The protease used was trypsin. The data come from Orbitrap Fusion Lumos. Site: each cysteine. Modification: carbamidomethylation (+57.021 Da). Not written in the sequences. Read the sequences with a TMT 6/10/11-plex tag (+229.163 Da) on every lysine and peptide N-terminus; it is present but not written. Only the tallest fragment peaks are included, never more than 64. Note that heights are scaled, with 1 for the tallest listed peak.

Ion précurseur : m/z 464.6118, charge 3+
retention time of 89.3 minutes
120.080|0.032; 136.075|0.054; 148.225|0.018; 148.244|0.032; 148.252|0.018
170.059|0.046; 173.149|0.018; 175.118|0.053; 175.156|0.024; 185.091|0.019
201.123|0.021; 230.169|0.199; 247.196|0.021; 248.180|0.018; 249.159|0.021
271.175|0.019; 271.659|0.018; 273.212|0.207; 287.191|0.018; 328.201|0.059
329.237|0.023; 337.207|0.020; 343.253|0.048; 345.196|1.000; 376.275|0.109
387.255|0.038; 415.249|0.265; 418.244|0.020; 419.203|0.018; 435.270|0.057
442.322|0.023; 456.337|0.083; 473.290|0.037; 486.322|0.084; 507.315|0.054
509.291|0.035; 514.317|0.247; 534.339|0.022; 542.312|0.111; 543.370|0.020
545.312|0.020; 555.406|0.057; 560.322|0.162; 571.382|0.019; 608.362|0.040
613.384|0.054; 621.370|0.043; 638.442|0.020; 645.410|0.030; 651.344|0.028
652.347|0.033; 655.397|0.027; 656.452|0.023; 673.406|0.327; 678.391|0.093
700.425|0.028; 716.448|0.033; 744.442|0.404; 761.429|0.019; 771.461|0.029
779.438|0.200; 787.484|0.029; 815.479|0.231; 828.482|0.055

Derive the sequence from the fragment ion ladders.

Neutral precursor mass: 1390.814 Da, from m/z 464.6118 at charge 3+.

The y-ion series, read from the C-terminus, with a start of 19.018 (water plus a proton):
y1 175.118: +156.100 = R
y3 435.270: +260.152 = a gap consistent with F + L/I
y4 534.339: +99.069 = V
y5 621.370: +87.031 = S
y6 678.391: +57.021 = G
y7 779.438: +101.047 = T
Taking the last y ion from MH+ leaves 612.38 = an unresolved gap

b series, N-terminal residue first, counted from a proton (1.007):
b1 287.191: +286.184 = G with the terminal +229.16
b2 415.249: +128.058 = Q
b3 514.317: +99.068 = V
b4 613.384: +99.067 = V

Sequence with mass gaps: GQVVTGSV(260.152 Da)R.

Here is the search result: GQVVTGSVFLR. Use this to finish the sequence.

260.152 = FL (calculated 260.152)
Total: 1390.814 Da calculated, 1390.814 Da from the precursor.

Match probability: 99%
Peak assignments:
175.12: y1
435.27: y3
534.34: y4
621.37: y5
678.39: y6
779.44: y7
287.19: b1
415.25: b2
514.32: b3
613.38: b4
271.18: y2-NH3
418.24: y3-NH3
761.43: y7-H2O
387.26: a2
486.32: a3
120.08: Imm-F
230.17: intact tag